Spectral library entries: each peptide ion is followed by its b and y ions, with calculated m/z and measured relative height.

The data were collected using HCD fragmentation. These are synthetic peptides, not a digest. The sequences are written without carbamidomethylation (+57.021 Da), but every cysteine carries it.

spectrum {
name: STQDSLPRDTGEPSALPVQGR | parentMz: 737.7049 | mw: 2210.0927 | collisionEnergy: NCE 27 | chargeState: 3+
| idx | mass/charge | intensity | Annotation |
| ----- | ----- | ----- | ----- |
| 1 | 175.119 | 1 | y1 |
| 2 | 189.087 | 7 | b2 |
| 3 | 232.140 | 2 | y2 |
| 4 | 278.664 | 15 | y5 2+ |
| 5 | 317.146 | 2 | b3 |
| 6 | 335.206 | 3 | y6 2+ |
| 7 | 360.199 | 3 | y3 |
| 8 | 432.173 | 5 | b4 |
| 9 | 459.267 | 3 | y4 |
| 10 | 462.767 | 51 | y9 2+ |
| 11 | 519.205 | 3 | b5 |
| 12 | 556.320 | 100 | y5 |
| 13 | 632.289 | 3 | b6 |
| 14 | 644.294 | 4 | b12 2+ |
| 15 | 669.404 | 16 | y6 |
| 16 | 692.821 | 1 | b13 2+ |
| 17 | 736.337 | 2 | b14 2+ |
| 18 | 740.441 | 13 | y7 |
| 19 | 741.887 | 1 | y14 2+ |
| 20 | 771.855 | 5 | b15 2+ |
| 21 | 790.413 | 40 | y15 2+ |
| 22 | 827.473 | 13 | y8 |
| 23 | 828.397 | 2 | b16 2+ |
| 24 | 846.955 | 9 | y16 2+ |
| 25 | 890.471 | 18 | y17 2+ |
| 26 | 924.526 | 29 | y9 |
| 27 | 947.984 | 24 | y18 2+ |
| 28 | 1000.469 | 1 | b9 |
| 29 | 1012.014 | 11 | y19 2+ |
| 30 | 1101.517 | 2 | b10 |
| 31 | 1110.590 | 1 | y11 |
| 32 | 1158.539 | 2 | b11 |
| 33 | 1287.581 | 33 | b12 |
| 34 | 1542.703 | 2 | b15 |
| 35 | 1655.787 | 2 | b16 |
}

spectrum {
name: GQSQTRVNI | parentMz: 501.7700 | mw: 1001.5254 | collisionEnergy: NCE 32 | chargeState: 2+
| idx | mass/charge | intensity | Annotation |
| ----- | ----- | ----- | ----- |
| 1 | 132.102 | 5 | y1 |
| 2 | 186.087 | 36 | b2 |
| 3 | 246.145 | 6 | y2 |
| 4 | 273.119 | 5 | b3 |
| 5 | 501.314 | 9 | y4 |
| 6 | 602.362 | 28 | y5 |
| 7 | 658.327 | 8 | b6 |
| 8 | 730.421 | 23 | y6 |
| 9 | 757.395 | 5 | b7 |
| 10 | 817.453 | 100 | y7 |
| 11 | 871.438 | 5 | b8 |
}

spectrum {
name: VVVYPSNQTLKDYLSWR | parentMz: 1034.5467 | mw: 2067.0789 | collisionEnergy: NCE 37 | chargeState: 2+
| idx | mass/charge | intensity | Annotation |
| ----- | ----- | ----- | ----- |
| 1 | 175.119 | 9 | y1 |
| 2 | 199.144 | 100 | b2 |
| 3 | 298.213 | 28 | b3 |
| 4 | 361.198 | 4 | y2 |
| 5 | 448.230 | 9 | y3 |
| 6 | 561.314 | 4 | y4 |
| 7 | 712.370 | 3 | y11 2+ |
| 8 | 724.378 | 45 | y5 |
| 9 | 755.886 | 4 | y12 2+ |
| 10 | 804.412 | 11 | y13 2+ |
| 11 | 839.405 | 16 | y6 |
| 12 | 885.944 | 3 | y14 2+ |
| 13 | 967.500 | 14 | y7 |
| 14 | 1080.584 | 10 | y8 |
| 15 | 1181.631 | 12 | y9 |
| 16 | 1309.690 | 4 | y10 |
| 17 | 1423.733 | 4 | y11 |
| 18 | 1510.765 | 6 | y12 |
| 19 | 1607.818 | 25 | y13 |
| 20 | 1770.881 | 3 | y14 |
}

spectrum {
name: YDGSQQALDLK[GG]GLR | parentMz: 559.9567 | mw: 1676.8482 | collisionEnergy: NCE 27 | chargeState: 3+
| idx | mass/charge | intensity | Annotation |
| ----- | ----- | ----- | ----- |
| 1 | 175.119 | 21 | y1 |
| 2 | 279.098 | 78 | b2 |
| 3 | 288.203 | 9 | y2 |
| 4 | 294.185 | 9 | y4 2+ |
| 5 | 336.119 | 12 | b3 |
| 6 | 345.224 | 93 | y3 |
| 7 | 350.727 | 27 | y5 2+ |
| 8 | 408.240 | 23 | y6 2+ |
| 9 | 423.151 | 5 | b4 |
| 10 | 464.782 | 19 | y7 2+ |
| 11 | 500.301 | 14 | y8 2+ |
| 12 | 551.210 | 9 | b5 |
| 13 | 564.330 | 11 | y9 2+ |
| 14 | 587.362 | 62 | y4 |
| 15 | 628.359 | 13 | y10 2+ |
| 16 | 671.875 | 17 | y11 2+ |
| 17 | 679.268 | 20 | b6 |
| 18 | 700.386 | 76 | y12 2+ |
| 19 | 750.305 | 23 | b7 |
| 20 | 757.900 | 68 | y13 2+ |
| 21 | 815.473 | 100 | y6 |
| 22 | 863.389 | 4 | b8 |
| 23 | 928.557 | 55 | y7 |
| 24 | 978.416 | 9 | b9 |
| 25 | 999.595 | 42 | y8 |
| 26 | 1091.500 | 2 | b10 |
| 27 | 1127.653 | 16 | y9 |
}

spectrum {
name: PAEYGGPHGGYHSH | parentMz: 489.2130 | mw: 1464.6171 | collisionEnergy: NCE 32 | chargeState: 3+
| idx | mass/charge | intensity | Annotation |
| ----- | ----- | ----- | ----- |
| 1 | 156.077 | 100 | y1 |
| 2 | 169.097 | 40 | b2 |
| 3 | 243.109 | 39 | y2 |
| 4 | 298.140 | 16 | b3 |
| 5 | 380.168 | 7 | y3 |
| 6 | 397.670 | 5 | y7 2+ |
| 7 | 405.182 | 4 | b8 2+ |
| 8 | 446.196 | 9 | y8 2+ |
| 9 | 461.203 | 46 | b4 |
| 10 | 474.707 | 10 | y9 2+ |
| 11 | 503.218 | 22 | y10 2+ |
| 12 | 575.246 | 8 | b6 |
| 13 | 584.750 | 30 | y11 2+ |
| 14 | 612.265 | 5 | b12 2+ |
| 15 | 649.271 | 26 | y12 2+ |
| 16 | 657.274 | 22 | y6 |
| 17 | 684.789 | 49 | y13 2+ |
| 18 | 794.333 | 9 | y7 |
| 19 | 891.386 | 9 | y8 |
| 20 | 1005.429 | 6 | y10 |
}

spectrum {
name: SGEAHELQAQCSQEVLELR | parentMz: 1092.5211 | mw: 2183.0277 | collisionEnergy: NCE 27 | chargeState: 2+
| idx | mass/charge | intensity | Annotation |
| ----- | ----- | ----- | ----- |
| 1 | 175.119 | 13 | y1 |
| 2 | 288.203 | 37 | y2 |
| 3 | 417.246 | 12 | y3 |
| 4 | 482.199 | 56 | b5 |
| 5 | 530.330 | 13 | y4 |
| 6 | 611.242 | 100 | b6 |
| 7 | 724.326 | 60 | b7 |
| 8 | 852.385 | 73 | b8 |
| 9 | 920.455 | 67 | y15 2+ |
| 10 | 923.422 | 48 | b9 |
| 11 | 955.973 | 60 | y16 2+ |
| 12 | 973.531 | 13 | y8 |
| 13 | 1051.480 | 25 | b10 |
| 14 | 1133.562 | 37 | y9 |
| 15 | 1261.620 | 35 | y10 |
| 16 | 1332.658 | 93 | y11 |
| 17 | 1460.716 | 71 | y12 |
| 18 | 1573.800 | 79 | y13 |
| 19 | 1702.843 | 24 | y14 |
| 20 | 1896.839 | 19 | b17 |
}

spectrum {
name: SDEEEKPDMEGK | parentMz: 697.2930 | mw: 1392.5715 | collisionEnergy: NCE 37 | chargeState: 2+
| idx | mass/charge | intensity | Annotation |
| ----- | ----- | ----- | ----- |
| 1 | 147.113 | 15 | y1 |
| 2 | 203.066 | 51 | b2 |
| 3 | 204.134 | 58 | y2 |
| 4 | 332.109 | 34 | b3 |
| 5 | 333.177 | 13 | y3 |
| 6 | 461.151 | 13 | b4 |
| 7 | 464.217 | 30 | y4 |
| 8 | 579.244 | 9 | y5 |
| 9 | 590.194 | 9 | b5 |
| 10 | 676.297 | 100 | y6 |
| 11 | 804.392 | 25 | y7 |
| 12 | 933.435 | 16 | y8 |
| 13 | 1062.477 | 10 | y9 |
| 14 | 1191.520 | 11 | y10 |
}

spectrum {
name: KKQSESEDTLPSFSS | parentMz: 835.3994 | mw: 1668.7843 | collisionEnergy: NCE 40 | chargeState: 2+
| idx | mass/charge | intensity | Annotation |
| ----- | ----- | ----- | ----- |
| 1 | 106.050 | 15 | y1 |
| 2 | 193.082 | 100 | y2 |
| 3 | 257.197 | 46 | b2 |
| 4 | 340.150 | 33 | y3 |
| 5 | 385.256 | 36 | b3 |
| 6 | 427.182 | 12 | y4 |
| 7 | 466.720 | 24 | b8 2+ |
| 8 | 472.288 | 13 | b4 |
| 9 | 517.243 | 13 | b9 2+ |
| 10 | 524.235 | 97 | y5 |
| 11 | 573.786 | 4 | b10 2+ |
| 12 | 601.330 | 30 | b5 |
| 13 | 688.362 | 10 | b6 |
| 14 | 817.405 | 24 | b7 |
| 15 | 932.432 | 31 | b8 |
| 16 | 1033.480 | 39 | b9 |
| 17 | 1146.564 | 46 | b10 |
}

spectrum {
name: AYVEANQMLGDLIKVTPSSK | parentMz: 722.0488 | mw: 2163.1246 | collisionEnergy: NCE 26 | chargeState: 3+
| idx | mass/charge | intensity | Annotation |
| ----- | ----- | ----- | ----- |
| 1 | 147.113 | 3 | y1 |
| 2 | 234.145 | 3 | y2 |
| 3 | 235.108 | 83 | b2 |
| 4 | 334.176 | 27 | b3 |
| 5 | 418.230 | 17 | y4 |
| 6 | 463.219 | 11 | b4 |
| 7 | 486.808 | 2 | y9 2+ |
| 8 | 519.277 | 12 | y5 |
| 9 | 534.256 | 6 | b5 |
| 10 | 544.322 | 2 | y10 2+ |
| 11 | 572.832 | 15 | y11 2+ |
| 12 | 618.346 | 6 | y6 |
| 13 | 629.374 | 13 | y12 2+ |
| 14 | 648.299 | 2 | b6 |
| 15 | 694.895 | 19 | y13 2+ |
| 16 | 746.441 | 7 | y7 |
| 17 | 758.924 | 13 | y14 2+ |
| 18 | 776.357 | 2 | b7 |
| 19 | 815.945 | 49 | y15 2+ |
| 20 | 851.464 | 80 | y16 2+ |
| 21 | 859.525 | 4 | y8 |
| 22 | 915.985 | 100 | y17 2+ |
| 23 | 965.519 | 66 | y18 2+ |
| 24 | 972.609 | 2 | y9 |
| 25 | 1087.636 | 2 | y10 |
| 26 | 1144.657 | 9 | y11 |
| 27 | 1257.741 | 4 | y12 |
| 28 | 1388.782 | 2 | y13 |
}

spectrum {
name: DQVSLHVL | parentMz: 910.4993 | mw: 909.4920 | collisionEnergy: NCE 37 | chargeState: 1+
| idx | mass/charge | intensity | Annotation |
| ----- | ----- | ----- | ----- |
| 1 | 231.170 | 3 | y2 |
| 2 | 244.093 | 100 | b2 |
| 3 | 343.161 | 32 | b3 |
| 4 | 368.229 | 23 | y3 |
| 5 | 430.193 | 20 | b4 |
| 6 | 543.277 | 4 | b5 |
| 7 | 568.345 | 2 | y5 |
| 8 | 680.336 | 16 | b6 |
| 9 | 779.405 | 2 | b7 |
}

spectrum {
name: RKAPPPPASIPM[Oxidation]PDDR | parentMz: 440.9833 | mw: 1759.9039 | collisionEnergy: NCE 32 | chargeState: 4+
| idx | mass/charge | intensity | Annotation |
| ----- | ----- | ----- | ----- |
| 1 | 175.119 | 23 | y1 |
| 2 | 227.150 | 17 | b4 2+ |
| 3 | 251.616 | 8 | y4 2+ |
| 4 | 275.677 | 34 | b5 2+ |
| 5 | 290.146 | 68 | y2 |
| 6 | 324.203 | 23 | b6 2+ |
| 7 | 356.240 | 3 | b3 |
| 8 | 372.729 | 6 | b7 2+ |
| 9 | 373.661 | 22 | y6 2+ |
| 10 | 405.173 | 6 | y3 |
| 11 | 408.248 | 12 | b8 2+ |
| 12 | 451.764 | 51 | b9 2+ |
| 13 | 453.293 | 14 | b4 |
| 14 | 502.226 | 100 | y4 |
| 15 | 508.306 | 41 | b10 2+ |
| 16 | 550.346 | 6 | b5 |
| 17 | 606.290 | 4 | y11 2+ |
| 18 | 649.261 | 6 | y5 |
| 19 | 746.314 | 14 | y6 |
| 20 | 815.489 | 2 | b8 |
| 21 | 902.521 | 14 | b9 |
| 22 | 946.430 | 2 | y8 |
}